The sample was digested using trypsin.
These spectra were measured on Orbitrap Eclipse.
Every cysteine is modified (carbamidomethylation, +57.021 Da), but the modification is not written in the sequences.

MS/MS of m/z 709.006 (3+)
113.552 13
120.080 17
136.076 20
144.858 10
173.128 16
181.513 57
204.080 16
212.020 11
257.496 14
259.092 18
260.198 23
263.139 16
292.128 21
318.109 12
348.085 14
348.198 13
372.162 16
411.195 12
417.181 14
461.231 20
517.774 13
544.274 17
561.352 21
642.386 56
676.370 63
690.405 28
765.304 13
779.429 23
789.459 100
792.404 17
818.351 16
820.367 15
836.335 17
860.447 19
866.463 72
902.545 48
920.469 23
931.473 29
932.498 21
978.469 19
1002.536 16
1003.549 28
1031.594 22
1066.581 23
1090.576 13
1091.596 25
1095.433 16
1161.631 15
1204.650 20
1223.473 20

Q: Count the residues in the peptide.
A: Length: 18 residues.

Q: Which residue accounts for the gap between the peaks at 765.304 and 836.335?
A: For a gap of 71.031, the match is alanine (A), with residue mass 71.037.

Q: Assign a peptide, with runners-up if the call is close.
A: {"YQSEEQAEEELLDMAVLK": "99%"}

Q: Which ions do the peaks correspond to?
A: immonium Y = 136.076 | y2 = 260.198 | b2 = 292.128 | int(DMAV) = 417.181 | y5 = 561.352 | y6 = 676.370 | b6 = 765.304 | y7 = 789.459 | b7 = 836.335 | y8 = 902.545 | y9 = 1031.594 | b10 = 1223.473

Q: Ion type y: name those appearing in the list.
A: y2, y5, y6, y7, y8 and y9.

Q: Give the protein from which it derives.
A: DNA replication licensing factor MCM4 (MCM4, P33991), residues 671 to 688.